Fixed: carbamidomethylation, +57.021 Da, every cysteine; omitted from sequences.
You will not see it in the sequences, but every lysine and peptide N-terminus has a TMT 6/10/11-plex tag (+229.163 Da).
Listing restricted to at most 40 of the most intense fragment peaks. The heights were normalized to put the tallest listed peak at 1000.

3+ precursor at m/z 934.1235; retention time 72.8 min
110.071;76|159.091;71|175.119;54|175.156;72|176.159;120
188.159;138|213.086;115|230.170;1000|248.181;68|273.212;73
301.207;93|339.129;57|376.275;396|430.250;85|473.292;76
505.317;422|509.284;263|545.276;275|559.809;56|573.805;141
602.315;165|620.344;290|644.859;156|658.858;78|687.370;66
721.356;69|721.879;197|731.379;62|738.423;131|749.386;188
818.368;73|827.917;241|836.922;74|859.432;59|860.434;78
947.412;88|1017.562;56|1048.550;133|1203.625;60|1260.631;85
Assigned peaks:
376.275,y1
505.317,y2
620.344,y3
749.386,y4
1048.550,y6
1260.631,y8
301.207,b1
430.250,b2
545.276,b3
1017.562,b5
509.284,b5^2+
573.805,b6^2+
1203.625,b7
602.315,b7^2+
658.858,b8^2+
687.370,b9^2+
731.379,y4-H2O
721.879,b10-H3PO4^2+
827.917,b12-H3PO4^2+
273.212,a1
213.086,PD internal
473.292,DK internal
159.091,imm W
230.170,cleaved tag
Interpretation: AEDKDEGIGS[Phospho]PDIWEDEK [99%]
PTMs: phosphorylation on S10; Molecular formula: C110[13C]12H190N24[15N]3O45P; Matched intensity: 77%; Cleavages seen: 14 of 17; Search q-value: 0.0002; From protein: Transcription factor AP-4 (TFAP4, Q01664); Residues: 130-147; Organism: Homo sapiens; Observed mass: 2799.349 Da; Residues whose order the peaks leave open: K4-D5, P11-D12, I13-W14

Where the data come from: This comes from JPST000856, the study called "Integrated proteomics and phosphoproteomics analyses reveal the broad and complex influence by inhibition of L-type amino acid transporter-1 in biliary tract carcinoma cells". Sample species: Homo sapiens. The sample: strain: KKU-213; material: biliary tract cancer cells; extract: IMAC phosphopeptide enrichment. The proteins had been digested by trypsin. Spectra were acquired on Q Exactive.